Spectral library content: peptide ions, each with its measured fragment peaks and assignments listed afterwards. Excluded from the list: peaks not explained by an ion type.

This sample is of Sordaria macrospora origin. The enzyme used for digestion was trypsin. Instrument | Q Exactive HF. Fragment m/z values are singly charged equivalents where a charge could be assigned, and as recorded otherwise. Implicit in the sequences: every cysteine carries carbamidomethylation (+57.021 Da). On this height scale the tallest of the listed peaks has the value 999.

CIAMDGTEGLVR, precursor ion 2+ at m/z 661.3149
104.053	705	imm(M)
175.092	286	AM-CO internal
175.120	489	y1
203.086	151	AM internal
219.081	48	MD-CO internal
247.076	193	MD internal
274.189	249	y2
304.096	44	MDG internal
318.113	248	AMD internal
444.295	280	y4
573.336	247	y5
674.382	52	y6
731.407	866	y7
828.423	67	y8-H2O
846.434	999	y8
977.481	48	y9
Estimated confidence: almost certain

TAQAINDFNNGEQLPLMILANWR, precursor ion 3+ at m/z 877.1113
183.149	286	LP-CO internal
211.145	246	LP internal
245.131	34	LM internal
301.151	105	b3
342.187	102	PLM internal
361.199	80	y2
372.189	197	b4
457.278	28	a5
475.242	94	y3
485.271	116	b5
546.279	211	y4
659.363	210	y5
772.450	190	y6
903.490	160	y7
1113.623	999	y9
1255.634	47	y22-H2O++
Estimated confidence: almost certain